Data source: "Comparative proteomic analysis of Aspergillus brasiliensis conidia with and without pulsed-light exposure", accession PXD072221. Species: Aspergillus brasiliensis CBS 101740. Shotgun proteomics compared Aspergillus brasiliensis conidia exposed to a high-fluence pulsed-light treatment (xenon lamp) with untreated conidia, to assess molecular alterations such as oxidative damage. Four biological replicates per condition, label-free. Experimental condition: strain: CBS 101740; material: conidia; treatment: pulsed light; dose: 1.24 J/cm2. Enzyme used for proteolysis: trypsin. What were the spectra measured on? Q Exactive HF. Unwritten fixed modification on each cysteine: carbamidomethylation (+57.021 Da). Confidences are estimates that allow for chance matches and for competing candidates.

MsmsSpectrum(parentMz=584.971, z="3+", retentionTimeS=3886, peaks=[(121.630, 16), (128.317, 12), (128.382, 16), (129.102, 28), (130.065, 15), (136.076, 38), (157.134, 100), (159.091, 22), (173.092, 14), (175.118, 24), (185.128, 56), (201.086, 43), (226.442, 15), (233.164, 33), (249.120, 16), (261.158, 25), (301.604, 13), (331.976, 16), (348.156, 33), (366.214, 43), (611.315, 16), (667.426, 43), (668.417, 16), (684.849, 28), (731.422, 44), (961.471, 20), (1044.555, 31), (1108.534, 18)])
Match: ALAEFLFDDPKAM(+15.99)IR - 99%
Observed mass: 1751.891 Da; Residues the ladder does not order: A1-L2, A3-E4, P10-I14
Peak labels: 157.134 = a2; 173.092 = internal-AE-28; 175.118 = y1; 185.128 = b2; 201.086 = internal-AE; 233.164 = internal-FL-28; 261.158 = internal-FL; 348.156 = internal-AEF; 366.214 = y6(2+); 611.315 = y10(2+); 667.426 = y6-64; 684.849 = y11(2+); 731.422 = y6; 961.471 = y8; 1108.534 = y9